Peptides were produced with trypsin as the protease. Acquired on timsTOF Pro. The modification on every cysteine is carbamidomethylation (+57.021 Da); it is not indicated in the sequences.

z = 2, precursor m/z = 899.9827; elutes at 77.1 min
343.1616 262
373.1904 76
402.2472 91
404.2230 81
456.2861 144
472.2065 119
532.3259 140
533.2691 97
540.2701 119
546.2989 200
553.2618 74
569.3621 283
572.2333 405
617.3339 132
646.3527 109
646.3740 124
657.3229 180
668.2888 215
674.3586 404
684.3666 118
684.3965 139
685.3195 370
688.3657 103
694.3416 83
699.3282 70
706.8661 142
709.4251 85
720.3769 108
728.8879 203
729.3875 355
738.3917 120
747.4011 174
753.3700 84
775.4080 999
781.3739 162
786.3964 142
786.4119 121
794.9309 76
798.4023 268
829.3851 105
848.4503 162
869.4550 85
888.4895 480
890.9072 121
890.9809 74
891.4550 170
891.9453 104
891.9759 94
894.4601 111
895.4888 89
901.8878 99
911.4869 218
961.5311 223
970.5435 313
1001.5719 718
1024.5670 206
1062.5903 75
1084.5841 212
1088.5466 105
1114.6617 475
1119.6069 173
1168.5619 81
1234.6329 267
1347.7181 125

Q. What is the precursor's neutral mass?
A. First m/z − 1.00728, then × 2: 1797.951 Da.

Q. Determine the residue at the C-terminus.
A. R, arginine.

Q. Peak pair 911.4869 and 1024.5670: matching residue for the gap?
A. That is a gap of 113.0801, so it matches leucine or isoleucine (L/I) (residue mass 113.0841).

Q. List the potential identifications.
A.
  NVENDIILITGAGSGLGR | 0.99

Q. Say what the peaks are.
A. b3 at 343.1616, y4 at 402.2472, int. ENDI at 472.2065, y6 at 546.2989, b5 at 572.2333, y7 at 617.3339, a6 at 657.3229, b6-NH3 at 668.2888, y8 at 674.3586, b6 at 685.3195, y9 at 775.4080, b7-NH3 at 781.3739, b7 at 798.4023, y10 at 888.4895, precursor-H2O^2 at 890.9809, b8-NH3 at 894.4601, b8 at 911.4869, y11 at 1001.5719, b9 at 1024.5670, y12 at 1114.6617

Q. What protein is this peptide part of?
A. Short-chain dehydrogenase/reductase 3 (JYZ213_LOCUS25879, A0A814V0Y4, Adineta steineri), residues 38 to 55 (not unique: other genes encoding it, 6).

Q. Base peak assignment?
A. The signal at m/z 775.4080 is annotated y9: the last 9 residues (TGAGSGLGR), charge 1+.

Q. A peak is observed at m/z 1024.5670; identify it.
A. The signal at m/z 1024.5670 corresponds to b9, namely the first 9 residues (NVENDIILI), charge 1+.

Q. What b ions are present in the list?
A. b3, b5, b6, b7, b8 and b9.